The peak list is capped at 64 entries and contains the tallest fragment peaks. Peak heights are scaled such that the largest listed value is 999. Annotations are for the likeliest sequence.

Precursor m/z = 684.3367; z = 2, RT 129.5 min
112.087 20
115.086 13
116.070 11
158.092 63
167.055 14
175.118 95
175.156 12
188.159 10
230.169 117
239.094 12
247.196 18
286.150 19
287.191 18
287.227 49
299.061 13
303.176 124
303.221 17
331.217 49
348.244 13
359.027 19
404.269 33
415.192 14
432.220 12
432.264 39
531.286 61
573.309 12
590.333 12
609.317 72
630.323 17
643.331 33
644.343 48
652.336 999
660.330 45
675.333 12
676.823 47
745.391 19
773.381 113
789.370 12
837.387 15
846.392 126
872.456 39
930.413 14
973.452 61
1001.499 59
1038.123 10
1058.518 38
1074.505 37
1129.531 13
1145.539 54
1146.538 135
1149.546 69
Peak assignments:
y1 +R: 175.12
y3 +GA: 303.18
y4 +E: 432.22
y5 +V: 531.29
y6 +E: 660.33
y7 +E: 789.37
b1 +(tmt)-T: 331.22
b2 +T: 432.26
b5 +M(ox)EE: 837.39
y1-NH3: 158.09
y3-NH3: 286.15
y4-NH3: 415.19
y9-CH4SO: 973.45
b4-CH4SO: 644.34
b5-CH4SO: 773.38
b6-CH4SO: 872.46
b7-CH4SO: 1001.50
b8-CH4SO: 1058.52
a1: 303.22
a2: 404.27
p-CH4SO^2: 652.34
p-H2O^2: 675.33
Imm-R-NH3: 112.09
intact tag: 230.17
Candidate: (tmt)-TTM(ox)EEVEGAR (99%)
Mods: a TMT 6/10/11-plex tag on the N-terminus and oxidation on M3; Calculated monoisotopic mass: 1366.6601 Da; Mass error: -0.9 ppm; Explained intensity: 71%; Cleavages seen: 8 of 9; Protein: AAA+ ATPase domain-containing protein (CHLRE_14g627576v5, A0A2K3CYE9); Taxon: Chlamydomonas reinhardtii; Residues the ladder does not order: G8-A9

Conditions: Origin (species): Chlamydomonas reinhardtii. Sample conditions: method: TMT 6-plex, Q Exactive Plus. The sample was digested using trypsin. Acquired with HCD fragmentation.